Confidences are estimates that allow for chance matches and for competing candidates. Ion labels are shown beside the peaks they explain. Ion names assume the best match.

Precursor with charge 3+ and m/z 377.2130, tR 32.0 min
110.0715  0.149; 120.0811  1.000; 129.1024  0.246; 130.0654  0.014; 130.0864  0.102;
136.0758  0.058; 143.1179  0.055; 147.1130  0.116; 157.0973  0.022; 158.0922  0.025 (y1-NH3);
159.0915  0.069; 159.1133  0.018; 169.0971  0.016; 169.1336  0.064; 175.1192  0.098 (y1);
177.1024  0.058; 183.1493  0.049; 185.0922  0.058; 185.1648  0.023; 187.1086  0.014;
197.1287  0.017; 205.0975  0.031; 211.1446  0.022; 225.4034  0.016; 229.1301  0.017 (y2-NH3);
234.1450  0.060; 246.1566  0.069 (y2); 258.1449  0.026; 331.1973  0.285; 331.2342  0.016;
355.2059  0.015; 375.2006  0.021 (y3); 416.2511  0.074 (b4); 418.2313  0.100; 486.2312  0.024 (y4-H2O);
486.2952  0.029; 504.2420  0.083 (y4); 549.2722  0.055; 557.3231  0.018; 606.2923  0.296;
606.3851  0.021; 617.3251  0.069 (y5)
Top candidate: KTSVPLEEAR - secure
Formula: C48H84N14O17
Mass error: +2.9 ppm
Explained intensity: 13%
Backbone bonds with an ion: 6 of 9
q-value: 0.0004
Organism: Solanum lycopersicum
Measured neutral mass: 1128.617 Da
Order not shown by the fragments: K1-V4

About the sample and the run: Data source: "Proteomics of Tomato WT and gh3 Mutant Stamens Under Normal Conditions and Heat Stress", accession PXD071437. Origin (species): Solanum lycopersicum. Sample details: strain: Micro-Tom; material: stamens from 10 mm floral buds. For digestion, trypsin was used. Instrument used: Q Exactive.